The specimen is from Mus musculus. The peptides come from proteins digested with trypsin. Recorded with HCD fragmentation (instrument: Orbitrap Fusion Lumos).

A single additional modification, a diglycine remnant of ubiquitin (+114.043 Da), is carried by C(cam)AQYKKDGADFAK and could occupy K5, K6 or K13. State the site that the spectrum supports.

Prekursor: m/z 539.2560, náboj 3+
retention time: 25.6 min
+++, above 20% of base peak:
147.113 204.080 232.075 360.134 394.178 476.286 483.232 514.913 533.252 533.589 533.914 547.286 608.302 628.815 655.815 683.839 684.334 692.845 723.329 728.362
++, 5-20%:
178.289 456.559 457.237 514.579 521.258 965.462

The residue carrying it is K6: C(cam)AQYKK(gg)DGADFAK. Take y8++ at 483.232 and y8+ at 965.462: this evidence fits K6 and not K5. There is a fit between y1+ at 147.113, y6+ at 608.302 and y7+ at 723.329 and K6, and none between y1+ at 147.113, y6+ at 608.302 and y7+ at 723.329 and K13.

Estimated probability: 85%
Other candidates: C(cam)AQYK(gg)KDGADFAK (15%)
Matched peaks, assuming the first:
147.11 y1+
204.08 a2+
232.08 b2+
360.13 b3+
483.23 y8++
547.29 y9++
608.30 y6+
628.82 y10++
683.84 y11-H2O++
684.33 y11-NH3++
692.85 y11++
723.33 y7+
728.36 y12++
965.46 y8+